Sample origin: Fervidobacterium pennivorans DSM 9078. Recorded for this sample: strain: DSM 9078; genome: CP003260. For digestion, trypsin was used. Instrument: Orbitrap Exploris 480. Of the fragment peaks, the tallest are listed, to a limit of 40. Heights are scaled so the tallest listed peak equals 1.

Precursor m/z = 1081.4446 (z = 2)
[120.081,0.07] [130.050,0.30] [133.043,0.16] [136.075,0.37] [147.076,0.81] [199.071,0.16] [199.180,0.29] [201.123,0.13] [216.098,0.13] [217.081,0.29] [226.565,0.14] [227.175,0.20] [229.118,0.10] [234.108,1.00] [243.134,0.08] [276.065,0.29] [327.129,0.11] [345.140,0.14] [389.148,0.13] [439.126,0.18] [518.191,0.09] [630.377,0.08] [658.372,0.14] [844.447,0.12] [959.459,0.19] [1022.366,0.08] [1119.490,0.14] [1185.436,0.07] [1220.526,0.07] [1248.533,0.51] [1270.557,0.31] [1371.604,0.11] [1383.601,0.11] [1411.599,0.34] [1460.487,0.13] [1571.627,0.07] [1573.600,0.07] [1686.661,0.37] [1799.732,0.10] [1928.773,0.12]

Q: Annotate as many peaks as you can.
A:
147.08 → y1
234.11 → y2
227.18 → b2
658.37 → b5
959.46 → b8
1119.49 → b9
1248.53 → b10
1411.60 → b11
1571.63 → b12
1686.66 → b13
1799.73 → b14
1928.77 → b15
130.05 → y1-NH3
216.10 → y2-H2O
217.08 → y2-NH3
345.14 → y3-H2O
199.18 → a2
630.38 → a5
1383.60 → a11
201.12 → internal-DL-CO
229.12 → internal-DL
243.13 → internal-LE
276.07 → internal-DC[Carbamidomethyl]
389.15 → internal-C[Carbamidomethyl]DL
439.13 → internal-YC[Carbamidomethyl]D
518.19 → internal-C[Carbamidomethyl]DLE
120.08 → imm(F)
133.04 → imm(C(cam))
136.08 → imm(Y)

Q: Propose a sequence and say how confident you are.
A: LIFFHGEDC[Carbamidomethyl]EYC[Carbamidomethyl]DLESQ
Estimated probability: 99%

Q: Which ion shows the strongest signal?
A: m/z 234.108 = y2; the last 2 residues (SQ), charge 1+.

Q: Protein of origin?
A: Glutaredoxin-like domain protein (Ferpe_1186, H9UCN6), residues 26 to 42.